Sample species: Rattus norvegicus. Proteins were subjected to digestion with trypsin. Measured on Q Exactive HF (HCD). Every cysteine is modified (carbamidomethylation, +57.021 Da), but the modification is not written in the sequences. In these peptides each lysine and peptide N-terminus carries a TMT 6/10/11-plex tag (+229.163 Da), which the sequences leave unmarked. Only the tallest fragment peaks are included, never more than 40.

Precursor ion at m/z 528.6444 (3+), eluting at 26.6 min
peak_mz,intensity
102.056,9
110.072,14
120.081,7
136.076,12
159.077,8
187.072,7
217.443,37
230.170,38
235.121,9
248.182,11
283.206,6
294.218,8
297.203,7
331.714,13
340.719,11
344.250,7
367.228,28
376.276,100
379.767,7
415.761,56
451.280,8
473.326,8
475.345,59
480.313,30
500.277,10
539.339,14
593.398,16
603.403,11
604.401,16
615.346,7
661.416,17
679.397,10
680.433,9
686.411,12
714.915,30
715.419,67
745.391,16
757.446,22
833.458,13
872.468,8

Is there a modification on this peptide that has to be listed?
Negative.

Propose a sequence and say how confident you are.
#1 HLLSAGDGEVK - 0.99

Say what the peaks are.
376.276	y1
475.345	y2
230.170	intact tag
480.313	b2
367.228	b1
593.398	b3
110.072	imm H
331.714	b4-H2O 2+
833.458	y6
340.719	b4 2+
102.056	imm E
680.433	b4
159.077	internal-SA
187.072	internal-GE
297.203	b3 2+

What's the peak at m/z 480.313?
Assignment for m/z 480.313: b2, i.e. the first 2 residues (HL), charge 1+.